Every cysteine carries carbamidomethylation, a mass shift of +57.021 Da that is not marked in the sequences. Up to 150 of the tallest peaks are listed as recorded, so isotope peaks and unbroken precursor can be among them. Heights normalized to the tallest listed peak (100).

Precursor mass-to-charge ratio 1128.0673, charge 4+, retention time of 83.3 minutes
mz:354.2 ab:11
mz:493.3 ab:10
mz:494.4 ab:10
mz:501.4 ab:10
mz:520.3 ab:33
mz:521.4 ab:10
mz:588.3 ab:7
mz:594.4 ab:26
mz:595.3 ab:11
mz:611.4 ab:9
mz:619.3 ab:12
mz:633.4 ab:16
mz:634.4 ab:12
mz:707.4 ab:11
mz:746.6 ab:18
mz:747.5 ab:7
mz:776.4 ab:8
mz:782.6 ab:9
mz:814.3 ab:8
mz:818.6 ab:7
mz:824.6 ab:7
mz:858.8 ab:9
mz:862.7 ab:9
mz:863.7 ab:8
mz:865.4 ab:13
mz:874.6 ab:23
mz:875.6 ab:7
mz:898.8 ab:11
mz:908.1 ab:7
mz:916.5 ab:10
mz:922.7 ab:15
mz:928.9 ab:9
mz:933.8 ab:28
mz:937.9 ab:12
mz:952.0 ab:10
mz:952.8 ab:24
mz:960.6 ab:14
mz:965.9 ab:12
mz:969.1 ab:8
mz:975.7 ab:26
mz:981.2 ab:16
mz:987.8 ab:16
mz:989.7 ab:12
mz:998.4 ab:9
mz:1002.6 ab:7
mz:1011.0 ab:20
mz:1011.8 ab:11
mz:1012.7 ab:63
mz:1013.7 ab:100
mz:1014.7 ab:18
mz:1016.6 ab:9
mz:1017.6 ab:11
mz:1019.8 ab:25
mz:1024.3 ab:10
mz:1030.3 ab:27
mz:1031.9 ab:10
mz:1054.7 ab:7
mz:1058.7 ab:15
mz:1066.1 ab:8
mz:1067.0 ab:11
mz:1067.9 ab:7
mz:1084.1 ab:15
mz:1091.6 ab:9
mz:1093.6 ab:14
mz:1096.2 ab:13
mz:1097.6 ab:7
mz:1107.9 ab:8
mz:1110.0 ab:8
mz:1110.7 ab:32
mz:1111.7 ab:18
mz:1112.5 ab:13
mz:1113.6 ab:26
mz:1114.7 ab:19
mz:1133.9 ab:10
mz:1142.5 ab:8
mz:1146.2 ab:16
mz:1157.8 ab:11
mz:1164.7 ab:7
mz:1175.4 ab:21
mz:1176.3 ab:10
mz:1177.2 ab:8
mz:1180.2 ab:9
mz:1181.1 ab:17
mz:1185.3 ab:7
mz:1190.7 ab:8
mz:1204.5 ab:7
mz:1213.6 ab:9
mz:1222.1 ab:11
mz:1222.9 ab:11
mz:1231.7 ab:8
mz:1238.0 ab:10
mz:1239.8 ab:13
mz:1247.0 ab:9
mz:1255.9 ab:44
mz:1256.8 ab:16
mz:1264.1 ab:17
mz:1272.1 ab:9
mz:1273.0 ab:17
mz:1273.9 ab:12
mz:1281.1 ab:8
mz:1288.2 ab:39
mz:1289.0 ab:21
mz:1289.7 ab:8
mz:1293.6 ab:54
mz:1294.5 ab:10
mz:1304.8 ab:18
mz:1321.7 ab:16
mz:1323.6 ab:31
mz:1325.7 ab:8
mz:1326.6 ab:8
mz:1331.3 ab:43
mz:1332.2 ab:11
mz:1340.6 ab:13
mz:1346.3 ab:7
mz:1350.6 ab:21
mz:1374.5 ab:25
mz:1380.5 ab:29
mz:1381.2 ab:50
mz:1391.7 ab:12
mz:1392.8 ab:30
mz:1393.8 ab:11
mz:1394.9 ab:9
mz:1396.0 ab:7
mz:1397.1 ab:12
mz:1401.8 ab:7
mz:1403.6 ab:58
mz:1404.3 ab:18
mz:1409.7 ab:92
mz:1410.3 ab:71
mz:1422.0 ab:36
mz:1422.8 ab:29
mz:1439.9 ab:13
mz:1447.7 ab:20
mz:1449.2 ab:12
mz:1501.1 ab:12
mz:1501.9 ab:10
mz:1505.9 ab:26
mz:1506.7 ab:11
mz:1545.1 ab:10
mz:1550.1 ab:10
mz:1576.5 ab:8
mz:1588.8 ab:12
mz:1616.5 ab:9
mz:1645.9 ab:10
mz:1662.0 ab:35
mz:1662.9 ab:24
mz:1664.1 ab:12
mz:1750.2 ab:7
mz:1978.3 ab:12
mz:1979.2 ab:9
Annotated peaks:
ion	m/z
b3-H2O	354.2
y4	520.3
y4 13C	521.4
b10^2+	594.4
y5	633.4
y6	746.6
y6 13C	747.5
y7	874.6
y7 13C	875.6
y8	987.8
b18^2+	1019.8
y9	1058.7
y18^2+	1066.1
b20^2+	1133.9
y20^2+	1180.2
b22^2+	1239.8
b37^3+	1392.8
y12	1422.0
y12 13C	1422.8
b27^2+	1545.1
y29^2+	1662.0
Sequence: FHSFQGTERPTPDDLHTALDLVERPLDLSYALQLLGQCR
ID confidence: 0.99
Modified residues: only the fixed ones
Monoisotopic mass: 4508.2547 Da
Precursor mass error: -3.2 ppm
Cleavages seen: 14 of 38
Species: Trypanosoma brucei
Order not shown by the fragments: F1-P10, T11-A18, E23-D27, L28-Y30, G36-Q37, C38-R39

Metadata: This one is from Trypanosoma brucei brucei TREU927. Experimental condition: strain: TREU927; material: affinity-purified mitoribosomal small subunit assembly intermediate. Proteolytic enzyme: trypsin. The instrument was LTQ Orbitrap Elite. MS2 resolution: low (0.5 m/z tolerance).